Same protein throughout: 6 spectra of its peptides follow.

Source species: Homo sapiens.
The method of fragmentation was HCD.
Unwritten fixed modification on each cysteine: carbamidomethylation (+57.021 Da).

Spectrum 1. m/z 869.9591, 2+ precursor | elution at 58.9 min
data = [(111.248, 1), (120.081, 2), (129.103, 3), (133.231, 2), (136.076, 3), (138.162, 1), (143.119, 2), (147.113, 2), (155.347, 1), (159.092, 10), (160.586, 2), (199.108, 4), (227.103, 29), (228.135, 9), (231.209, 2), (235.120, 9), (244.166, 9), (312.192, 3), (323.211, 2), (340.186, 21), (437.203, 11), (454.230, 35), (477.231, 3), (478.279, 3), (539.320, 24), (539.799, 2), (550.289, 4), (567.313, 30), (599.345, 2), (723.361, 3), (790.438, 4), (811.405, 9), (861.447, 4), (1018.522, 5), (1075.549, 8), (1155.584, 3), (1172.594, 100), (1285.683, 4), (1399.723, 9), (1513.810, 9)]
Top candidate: PEINLPGPMSLIDNTK
Certainty: 99%
Alternative assignments: n/a
Assigned peaks: 129.103: y(1)-H2O, 147.113: y(1), 199.108: a(2), 227.103: b(2), 228.135: int(IN), 312.192: a(3), 340.186: b(3), 437.203: b(4)-NH3, 454.230: b(4), 477.231: y(4), 539.320: a(5), 550.289: b(5)-NH3, 567.313: b(5), 790.438: y(7), 861.447: parent-NH3^2+, 1018.522: y(9), 1075.549: y(10), 1155.584: y(11)-NH3, 1172.594: y(11), 1285.683: y(12), 1399.723: y(13)

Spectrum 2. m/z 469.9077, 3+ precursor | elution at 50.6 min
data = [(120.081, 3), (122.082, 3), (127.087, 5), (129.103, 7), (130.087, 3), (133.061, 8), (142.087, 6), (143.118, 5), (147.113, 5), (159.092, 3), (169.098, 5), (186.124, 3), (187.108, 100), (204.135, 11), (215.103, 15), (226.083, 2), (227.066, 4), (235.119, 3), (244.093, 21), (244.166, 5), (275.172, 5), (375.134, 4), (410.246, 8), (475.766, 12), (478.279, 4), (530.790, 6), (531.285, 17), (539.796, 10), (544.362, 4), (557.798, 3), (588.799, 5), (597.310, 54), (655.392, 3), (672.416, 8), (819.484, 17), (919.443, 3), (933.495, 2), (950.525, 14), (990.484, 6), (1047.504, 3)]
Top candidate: DVDQMFQRKLGA
Certainty: 99%
Alternative assignments: n/a
Assigned peaks: 120.081: Imm-F, 187.108: a(2), 215.103: b(2), 244.093: int(DQ), 375.134: int(DQM), 410.246: y(7)^2+, 475.766: y(8)^2+, 531.285: y(9)-NH3^2+, 539.796: y(9)^2+, 544.362: y(5), 588.799: y(10)-NH3^2+, 597.310: y(10)^2+, 655.392: y(6)-NH3, 672.416: y(6), 819.484: y(7), 933.495: y(8)-NH3, 950.525: y(8)

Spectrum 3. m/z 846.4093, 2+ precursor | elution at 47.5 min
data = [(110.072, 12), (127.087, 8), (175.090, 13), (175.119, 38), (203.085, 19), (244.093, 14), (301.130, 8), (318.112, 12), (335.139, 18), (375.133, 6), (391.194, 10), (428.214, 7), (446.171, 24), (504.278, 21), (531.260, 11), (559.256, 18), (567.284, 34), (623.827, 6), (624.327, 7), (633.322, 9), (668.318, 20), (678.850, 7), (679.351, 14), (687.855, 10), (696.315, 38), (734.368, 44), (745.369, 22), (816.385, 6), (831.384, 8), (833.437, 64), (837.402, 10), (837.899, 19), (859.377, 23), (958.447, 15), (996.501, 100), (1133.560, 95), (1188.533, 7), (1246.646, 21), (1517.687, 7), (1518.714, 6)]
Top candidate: AMDQLHYVTELTDR
Certainty: 99%
Alternative assignments: n/a
Assigned peaks: 110.072: Imm-H, 175.090: a(2), 175.119: y(1), 203.085: b(2), 244.093: int(DQ), 301.130: int(HY), 318.112: b(3), 375.133: int(MDQ), 391.194: y(3), 446.171: b(4), 504.278: y(4), 531.260: a(5), 559.256: b(5), 567.284: y(9)^2+, 623.827: y(10)^2+, 624.327: y(10)^2+ isotope, 633.322: y(5), 668.318: a(6), 678.850: y(11)-H2O^2+, 687.855: y(11)^2+, 696.315: b(6), 734.368: y(6), 745.369: y(12)^2+, 831.384: a(7), 833.437: y(7), 837.402: parent-H2O^2+, 837.899: parent-NH3^2+, 859.377: b(7), 958.447: b(8), 996.501: y(8), 1133.560: y(9), 1188.533: b(10), 1246.646: y(10), 1517.687: b(13)

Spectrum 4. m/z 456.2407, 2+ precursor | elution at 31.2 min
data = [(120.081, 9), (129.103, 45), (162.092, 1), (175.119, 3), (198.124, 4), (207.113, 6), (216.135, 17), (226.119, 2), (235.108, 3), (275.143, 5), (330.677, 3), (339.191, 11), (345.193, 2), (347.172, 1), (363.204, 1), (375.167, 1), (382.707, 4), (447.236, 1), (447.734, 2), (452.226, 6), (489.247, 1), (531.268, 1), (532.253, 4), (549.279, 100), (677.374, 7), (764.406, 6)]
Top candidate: FSKPGGYR
Certainty: 99%
Alternative assignments: n/a
Assigned peaks: 120.081: Imm-F, 175.119: y(1), 198.124: int(SK-H2O), 207.113: a(2), 216.135: int(SK), 235.108: b(2), 275.143: y(5)^2+, 330.677: y(6)-NH3^2+, 339.191: y(6)^2+, 345.193: b(3)-H2O, 363.204: b(3), 375.167: int(PGGY), 382.707: y(7)^2+, 447.236: parent-H2O^2+, 452.226: y(4), 532.253: y(5)-NH3, 549.279: y(5), 677.374: y(6), 764.406: y(7)

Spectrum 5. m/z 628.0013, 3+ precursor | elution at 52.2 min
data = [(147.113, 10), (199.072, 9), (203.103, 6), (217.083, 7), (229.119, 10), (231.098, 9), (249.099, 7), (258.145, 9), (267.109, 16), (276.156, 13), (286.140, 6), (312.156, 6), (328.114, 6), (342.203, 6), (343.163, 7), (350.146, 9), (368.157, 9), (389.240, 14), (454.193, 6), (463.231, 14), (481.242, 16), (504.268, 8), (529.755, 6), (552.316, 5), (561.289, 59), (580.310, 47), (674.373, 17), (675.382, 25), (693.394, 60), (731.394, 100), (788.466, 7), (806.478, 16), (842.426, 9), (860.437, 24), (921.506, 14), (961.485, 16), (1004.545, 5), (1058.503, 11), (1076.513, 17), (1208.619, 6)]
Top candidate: EHTLVLLDTEGLGDIEK
Certainty: 99%
Alternative assignments: n/a
Assigned peaks: 147.113: y(1), 199.072: int(DT-H2O), 203.103: int(TE-CO), 217.083: int(DT), 229.119: int(LD), 231.098: int(TE), 249.099: b(2)-H2O, 258.145: y(2)-H2O, 267.109: b(2), 276.156: y(2), 286.140: int(LGD), 342.203: int(LLD), 343.163: int(GLGD), 350.146: b(3)-H2O, 368.157: b(3), 389.240: y(3), 463.231: b(4)-H2O, 481.242: b(4), 504.268: y(4), 529.755: y(10)-H2O^2+, 552.316: a(5), 561.289: y(5), 580.310: b(5), 674.373: y(6), 675.382: b(6)-H2O, 693.394: b(6), 731.394: y(7), 788.466: b(7)-H2O, 806.478: b(7), 842.426: y(8)-H2O, 860.437: y(8), 921.506: b(8), 961.485: y(9), 1004.545: b(9)-H2O, 1058.503: y(10)-H2O, 1076.513: y(10), 1208.619: b(11)

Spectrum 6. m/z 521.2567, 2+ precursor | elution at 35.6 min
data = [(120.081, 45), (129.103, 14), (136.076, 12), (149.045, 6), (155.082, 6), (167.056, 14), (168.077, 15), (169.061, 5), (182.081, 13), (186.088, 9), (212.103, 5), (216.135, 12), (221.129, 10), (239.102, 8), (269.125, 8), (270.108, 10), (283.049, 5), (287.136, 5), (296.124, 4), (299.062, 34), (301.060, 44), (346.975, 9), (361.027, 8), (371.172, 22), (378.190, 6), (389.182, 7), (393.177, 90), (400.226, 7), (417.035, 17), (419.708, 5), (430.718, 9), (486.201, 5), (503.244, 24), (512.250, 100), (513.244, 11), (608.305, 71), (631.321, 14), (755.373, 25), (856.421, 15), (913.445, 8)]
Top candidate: QGTFSKPGGY
Certainty: 99%
Alternative assignments: n/a
Assigned peaks: 120.081: Imm-F, 136.076: Imm-Y, 155.082: int(PG), 168.077: b(2)-H2O, 169.061: b(2)-NH3, 182.081: y(1), 186.088: b(2), 212.103: int(PGG), 216.135: int(SK), 239.102: y(2), 269.125: b(3)-H2O, 270.108: b(3)-NH3, 287.136: b(3), 296.124: y(3), 378.190: y(7)^2+, 393.177: y(4), 419.708: y(8)-H2O^2+, 430.718: b(9)^2+, 512.250: parent-H2O^2+, 608.305: y(6), 631.321: b(6)-H2O, 755.373: y(7), 856.421: y(8), 913.445: y(9)

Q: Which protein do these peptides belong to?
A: Guanylate-binding protein 2 (GBP2, P32456).

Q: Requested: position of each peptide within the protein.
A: PEINLPGPMSLIDNTK (3-18), EHTLVLLDTEGLGDIEK (90-106), AMDQLHYVTELTDR (138-151), DVDQMFQRKLGA (373-384), QGTFSKPGGY (422-431), FSKPGGYR (425-432).

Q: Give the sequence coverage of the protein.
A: Of 591 residues, they cover 70 (12%).